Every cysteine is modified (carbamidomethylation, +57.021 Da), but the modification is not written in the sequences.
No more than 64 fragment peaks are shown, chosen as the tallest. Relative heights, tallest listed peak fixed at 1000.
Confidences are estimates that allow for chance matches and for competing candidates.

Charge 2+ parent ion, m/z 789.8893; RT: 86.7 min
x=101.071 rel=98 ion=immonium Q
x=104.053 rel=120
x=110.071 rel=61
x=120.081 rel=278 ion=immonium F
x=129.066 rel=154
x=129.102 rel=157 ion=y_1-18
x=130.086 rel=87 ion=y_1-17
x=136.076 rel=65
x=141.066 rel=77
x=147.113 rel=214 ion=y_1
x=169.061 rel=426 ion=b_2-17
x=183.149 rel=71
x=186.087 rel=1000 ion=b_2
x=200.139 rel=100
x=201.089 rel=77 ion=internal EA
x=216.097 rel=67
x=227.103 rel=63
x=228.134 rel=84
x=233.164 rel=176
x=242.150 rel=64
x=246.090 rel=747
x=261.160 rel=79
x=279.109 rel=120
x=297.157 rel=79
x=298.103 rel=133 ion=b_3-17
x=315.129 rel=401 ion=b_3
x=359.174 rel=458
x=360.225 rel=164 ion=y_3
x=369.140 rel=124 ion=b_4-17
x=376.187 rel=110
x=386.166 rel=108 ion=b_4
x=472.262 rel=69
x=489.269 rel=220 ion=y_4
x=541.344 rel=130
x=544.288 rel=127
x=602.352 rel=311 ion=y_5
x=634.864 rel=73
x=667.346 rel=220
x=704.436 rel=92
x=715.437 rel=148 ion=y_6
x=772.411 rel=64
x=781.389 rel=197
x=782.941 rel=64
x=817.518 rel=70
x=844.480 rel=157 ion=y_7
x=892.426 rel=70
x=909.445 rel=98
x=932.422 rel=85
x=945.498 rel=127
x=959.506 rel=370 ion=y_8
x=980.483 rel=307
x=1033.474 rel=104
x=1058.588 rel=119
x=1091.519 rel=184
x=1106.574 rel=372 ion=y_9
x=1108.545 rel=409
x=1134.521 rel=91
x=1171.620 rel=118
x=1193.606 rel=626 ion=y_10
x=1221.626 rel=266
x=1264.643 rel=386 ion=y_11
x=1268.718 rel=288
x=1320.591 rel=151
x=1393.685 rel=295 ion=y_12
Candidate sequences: {"GQEASFDEILENVK": "confident"}
Modifications: none
Explained intensity: 50%
Bonds covered: 11 of 13
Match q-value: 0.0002

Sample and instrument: Cleavage enzyme: trypsin. Fragmentation: HCD; instrument: Orbitrap Exploris 480.